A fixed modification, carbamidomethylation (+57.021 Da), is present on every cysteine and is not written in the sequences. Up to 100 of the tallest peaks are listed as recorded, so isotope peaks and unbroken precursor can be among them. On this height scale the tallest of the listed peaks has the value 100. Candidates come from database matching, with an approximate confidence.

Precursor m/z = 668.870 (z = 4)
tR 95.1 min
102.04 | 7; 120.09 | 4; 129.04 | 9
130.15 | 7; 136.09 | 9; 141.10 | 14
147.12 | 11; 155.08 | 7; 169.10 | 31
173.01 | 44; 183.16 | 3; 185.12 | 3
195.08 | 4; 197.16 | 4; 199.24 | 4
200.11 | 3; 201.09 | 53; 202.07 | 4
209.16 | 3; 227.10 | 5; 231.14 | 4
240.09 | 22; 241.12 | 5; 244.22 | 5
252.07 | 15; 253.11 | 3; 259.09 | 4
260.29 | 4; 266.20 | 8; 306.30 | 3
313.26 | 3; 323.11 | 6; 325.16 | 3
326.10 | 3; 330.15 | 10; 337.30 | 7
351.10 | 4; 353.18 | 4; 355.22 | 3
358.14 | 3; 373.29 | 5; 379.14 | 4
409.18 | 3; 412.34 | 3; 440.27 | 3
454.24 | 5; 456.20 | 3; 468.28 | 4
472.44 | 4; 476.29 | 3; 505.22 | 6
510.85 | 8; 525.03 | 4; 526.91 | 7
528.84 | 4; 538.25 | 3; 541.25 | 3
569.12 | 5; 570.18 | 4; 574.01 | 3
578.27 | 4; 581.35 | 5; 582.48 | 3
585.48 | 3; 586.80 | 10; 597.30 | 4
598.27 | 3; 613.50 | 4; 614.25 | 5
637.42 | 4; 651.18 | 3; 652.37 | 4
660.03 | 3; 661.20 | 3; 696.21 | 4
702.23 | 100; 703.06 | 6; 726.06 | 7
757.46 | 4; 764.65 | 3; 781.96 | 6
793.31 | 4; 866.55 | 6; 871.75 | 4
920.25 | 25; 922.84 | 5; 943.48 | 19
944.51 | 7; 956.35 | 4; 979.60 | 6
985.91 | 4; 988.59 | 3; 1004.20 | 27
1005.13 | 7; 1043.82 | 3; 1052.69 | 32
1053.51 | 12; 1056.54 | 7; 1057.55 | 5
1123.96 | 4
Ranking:
1) AEEPAAPPAPSKEEVLLGEIRDLLK 0.99
PTMs: none
Elemental formula: C119H198N30O39
Monoisotopic mass: 2671.4432 Da
Cleavages seen: 9 of 24
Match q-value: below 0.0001
Precursor neutral mass: 2671.451 Da
Stretches of unproven order: A1-E2, P4-A6, P8-A9, P10-L17, G18-E19, I20-D22
Identified fragments: 129.04 [y1-H2O]; 147.12 [y1]; 173.01 [a2]; 201.09 [b2]; 330.15 [b3]; 355.22 [y3-H2O]; 373.29 [y3]; 409.18 [b4-H2O]; 702.23 [y19(3+)]; 757.46 [y6]; 920.25 [y16(2+)]; 943.48 [y8]; 944.51 [y8 M+1]; 1004.20 [y18(2+)]; 1052.69 [y19(2+)]

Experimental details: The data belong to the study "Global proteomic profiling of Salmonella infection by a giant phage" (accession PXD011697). The biological source of the sample is Salmonella phage SPN3US. Recorded for this sample: material: cells; medium: M9CA medium with glucose. Protease used: trypsin. Acquisition instrument: Orbitrap Fusion Lumos. The fragment scans are low resolution (about ±0.5 m/z).